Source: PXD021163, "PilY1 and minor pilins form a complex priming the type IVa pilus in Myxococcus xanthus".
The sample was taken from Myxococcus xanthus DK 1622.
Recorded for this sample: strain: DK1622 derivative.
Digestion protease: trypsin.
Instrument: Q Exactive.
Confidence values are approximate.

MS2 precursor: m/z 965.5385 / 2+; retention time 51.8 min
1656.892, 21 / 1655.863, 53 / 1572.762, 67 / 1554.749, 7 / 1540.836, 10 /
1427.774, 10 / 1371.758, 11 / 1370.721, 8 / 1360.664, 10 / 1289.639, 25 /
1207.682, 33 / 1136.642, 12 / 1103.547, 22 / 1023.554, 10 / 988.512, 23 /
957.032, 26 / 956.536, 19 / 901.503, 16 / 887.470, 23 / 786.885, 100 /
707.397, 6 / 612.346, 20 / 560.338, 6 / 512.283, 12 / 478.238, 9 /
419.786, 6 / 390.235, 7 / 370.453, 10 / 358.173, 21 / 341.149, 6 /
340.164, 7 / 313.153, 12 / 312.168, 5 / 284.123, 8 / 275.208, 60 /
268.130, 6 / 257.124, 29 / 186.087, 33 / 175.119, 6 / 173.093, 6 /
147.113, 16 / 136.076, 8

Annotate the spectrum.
[(147.113, "y1"), (275.208, "y2"), (390.235, "y3"), (560.338, "y5"), (612.346, "b5"), (1023.554, "b10"), (512.283, "b10++"), (1136.642, "b11"), (1207.682, "b12"), (1427.774, "b14"), (1540.836, "b15"), (1655.863, "b16"), (956.536, "precursor-H2O++"), (957.032, "precursor-NH3++"), (136.076, "imm(Y)")]

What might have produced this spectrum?
RIVNEPTAAALAYGLDKK
Estimated confidence: confident, 99%

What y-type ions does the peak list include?
y1, y2, y3 and y5.

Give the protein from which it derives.
Chaperone protein DnaK (dnaK, A0AAE6KSK2), residues 165 to 182.

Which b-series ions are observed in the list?
b5, b10, b11, b12, b14, b15 and b16.